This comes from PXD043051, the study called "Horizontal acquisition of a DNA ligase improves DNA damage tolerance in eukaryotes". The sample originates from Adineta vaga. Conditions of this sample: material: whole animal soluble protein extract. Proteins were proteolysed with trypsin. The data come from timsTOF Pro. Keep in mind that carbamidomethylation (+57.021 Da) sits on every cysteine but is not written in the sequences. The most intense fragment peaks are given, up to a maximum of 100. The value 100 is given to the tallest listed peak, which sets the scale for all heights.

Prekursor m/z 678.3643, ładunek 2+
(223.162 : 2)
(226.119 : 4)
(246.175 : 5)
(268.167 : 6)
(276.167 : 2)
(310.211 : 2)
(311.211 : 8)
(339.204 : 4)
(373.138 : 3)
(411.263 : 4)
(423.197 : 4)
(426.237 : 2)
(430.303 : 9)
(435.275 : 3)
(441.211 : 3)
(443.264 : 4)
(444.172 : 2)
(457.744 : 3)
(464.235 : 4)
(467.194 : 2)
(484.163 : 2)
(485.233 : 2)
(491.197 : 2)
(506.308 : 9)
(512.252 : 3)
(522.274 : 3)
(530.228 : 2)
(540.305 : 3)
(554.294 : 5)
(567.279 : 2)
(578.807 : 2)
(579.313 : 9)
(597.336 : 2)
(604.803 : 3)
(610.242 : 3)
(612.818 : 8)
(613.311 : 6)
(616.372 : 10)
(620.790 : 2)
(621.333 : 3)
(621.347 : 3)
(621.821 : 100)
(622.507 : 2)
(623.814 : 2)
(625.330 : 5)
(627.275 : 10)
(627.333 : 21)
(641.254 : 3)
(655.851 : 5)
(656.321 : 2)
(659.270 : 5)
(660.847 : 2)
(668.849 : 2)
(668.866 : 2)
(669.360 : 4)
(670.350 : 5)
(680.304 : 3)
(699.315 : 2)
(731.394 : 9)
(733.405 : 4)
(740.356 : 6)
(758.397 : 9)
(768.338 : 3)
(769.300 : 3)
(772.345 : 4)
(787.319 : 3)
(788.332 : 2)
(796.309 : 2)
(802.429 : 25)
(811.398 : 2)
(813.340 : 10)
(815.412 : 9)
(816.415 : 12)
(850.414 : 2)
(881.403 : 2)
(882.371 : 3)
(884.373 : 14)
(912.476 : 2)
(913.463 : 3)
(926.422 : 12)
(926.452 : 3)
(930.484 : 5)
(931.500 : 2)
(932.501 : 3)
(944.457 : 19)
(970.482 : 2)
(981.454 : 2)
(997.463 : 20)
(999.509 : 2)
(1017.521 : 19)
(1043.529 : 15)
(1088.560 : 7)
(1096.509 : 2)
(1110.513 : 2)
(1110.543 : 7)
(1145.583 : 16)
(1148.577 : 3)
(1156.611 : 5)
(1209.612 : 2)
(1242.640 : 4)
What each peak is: 226.12 is PGA internal, 268.17 is b3, 311.21 is a4, 339.20 is b4, 373.14 is ADAD internal, 426.24 is b5, 430.30 is y4, 441.21 is PGASQ internal, 554.29 is b6, 597.34 is a7, 612.82 is y13-H2O(2+), 613.31 is y13-NH3(2+), 616.37 is y6, 621.82 is y13(2+), 625.33 is b7, 669.36 is prec-H2O(2+), 731.39 is y7, 740.36 is b8, 802.43 is y8, 811.40 is b9, 912.48 is y9-H2O, 913.46 is y9-NH3, 926.42 is b10, 930.48 is y9, 997.46 is b11, 999.51 is y10-H2O, 1017.52 is y10, 1088.56 is y11, 1110.54 is b12, 1145.58 is y12, 1209.61 is b13, 1242.64 is y13
Candidate: LPGASQADADAIVK
Probability correct: 99%
Runners-up: -
Elemental formula: C58H98N16O21 | Calculated monoisotopic mass: 1354.7092 Da | Measured neutral mass: 1354.714 Da